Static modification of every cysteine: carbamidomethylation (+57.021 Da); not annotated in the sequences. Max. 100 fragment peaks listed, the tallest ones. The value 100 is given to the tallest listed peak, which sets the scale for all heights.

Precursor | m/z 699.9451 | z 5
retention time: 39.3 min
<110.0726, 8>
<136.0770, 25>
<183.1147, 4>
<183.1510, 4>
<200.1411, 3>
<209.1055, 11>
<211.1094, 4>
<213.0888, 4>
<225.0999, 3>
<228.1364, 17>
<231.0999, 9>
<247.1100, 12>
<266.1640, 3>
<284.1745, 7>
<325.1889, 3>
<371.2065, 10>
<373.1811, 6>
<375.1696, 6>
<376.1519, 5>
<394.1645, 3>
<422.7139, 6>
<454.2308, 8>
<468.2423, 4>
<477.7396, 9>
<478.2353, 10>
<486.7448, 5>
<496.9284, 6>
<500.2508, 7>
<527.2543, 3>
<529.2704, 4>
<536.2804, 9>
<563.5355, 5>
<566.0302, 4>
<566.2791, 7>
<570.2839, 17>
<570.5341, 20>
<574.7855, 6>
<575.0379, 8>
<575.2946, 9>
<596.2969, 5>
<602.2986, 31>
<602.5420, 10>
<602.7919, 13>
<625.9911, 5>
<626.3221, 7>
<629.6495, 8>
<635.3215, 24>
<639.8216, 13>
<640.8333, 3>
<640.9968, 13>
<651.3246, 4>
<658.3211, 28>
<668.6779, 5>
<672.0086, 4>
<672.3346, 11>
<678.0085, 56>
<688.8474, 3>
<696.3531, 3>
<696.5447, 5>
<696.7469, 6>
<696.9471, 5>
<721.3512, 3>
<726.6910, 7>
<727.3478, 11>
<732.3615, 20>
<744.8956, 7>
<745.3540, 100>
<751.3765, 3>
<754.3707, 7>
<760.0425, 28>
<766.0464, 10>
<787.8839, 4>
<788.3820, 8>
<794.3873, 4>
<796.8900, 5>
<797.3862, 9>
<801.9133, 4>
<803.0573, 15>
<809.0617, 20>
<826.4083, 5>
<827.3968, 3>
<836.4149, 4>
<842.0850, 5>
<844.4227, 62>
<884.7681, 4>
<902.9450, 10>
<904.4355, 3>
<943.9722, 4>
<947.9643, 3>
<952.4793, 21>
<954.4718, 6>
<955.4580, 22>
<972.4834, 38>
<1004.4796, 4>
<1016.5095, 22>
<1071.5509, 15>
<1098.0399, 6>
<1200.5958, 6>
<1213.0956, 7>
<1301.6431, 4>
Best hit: HAMKPINDNKEPLNSDVQYTEVQVSSAESHK (confidence 0.99)
Monoisotopic mass: 3494.6736 Da
Intensity explained: 75%
Bonds covered: 20 of 30
Taxon: Homo sapiens
Neutral mass: 3494.689 Da
Stretches of unproven order: H1-A2, M3-K4, P5-D8, N9-K10, P12-L13, S15-D16, S26-A27, H30-K31
Fragment matches: y2 (284.1745) | y3 (371.2065) | y4 (500.2508) | y6 (658.3211) | y7 (745.3540) | y7 2+ (373.1811) | y8 (844.4227) | y8 2+ (422.7139) | y9 (972.4834) | y9 2+ (486.7448) | y10 (1071.5509) | y10 2+ (536.2804) | y11 (1200.5958) | y12 (1301.6431) | y12 2+ (651.3246) | y14 2+ (796.8900) | y18 2+ (1004.4796) | b2 (209.1055) | b4 (468.2423) | b8 2+ (454.2308) | b10 2+ (575.2946) | b11 2+ (639.8216) | b13 2+ (744.8956) | b13 3+ (496.9284) | b14 2+ (801.9133) | b16 2+ (902.9450) | b16 3+ (602.2986) | b17 2+ (952.4793) | b17 3+ (635.3215) | b18 2+ (1016.5095) | b18 3+ (678.0085) | b19 2+ (1098.0399) | b19 3+ (732.3615) | b20 3+ (766.0464) | b21 2+ (1213.0956) | b21 3+ (809.0617) | b22 3+ (842.0850) | b23 3+ (884.7681) | y2-H2O (266.1640) | y7-H2O (727.3478) | y8-H2O (826.4083) | y8-NH3 (827.3968) | y9-H2O (954.4718) | y9-NH3 (955.4580) | y9-H2O 2+ (477.7396) | y9-NH3 2+ (478.2353) | y14-H2O 2+ (787.8839) | y14-NH3 2+ (788.3820) | b17-NH3 2+ (943.9722) | precursor-H2O 5+ (696.3531) | precursor-NH3 5+ (696.5447) | internal-IN-CO (200.1411) | internal-TE-H2O (213.0888) | internal-SH (225.0999) | internal-IN (228.1364) | internal-TE (231.0999) | internal-PIN (325.1889) | internal-YTE-H2O (376.1519) | internal-YTE (394.1645) | internal-PLNSD (527.2543) | internal-PLNSDV (626.3221) | imm(H) (110.0726) | imm(Y) (136.0770) | precursor-NH3 5+ isotope (696.7469) | precursor-NH3 5+ 2nd isotope (696.9471)

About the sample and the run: The biological source of the sample is Homo sapiens. Which fragmentation method? HCD.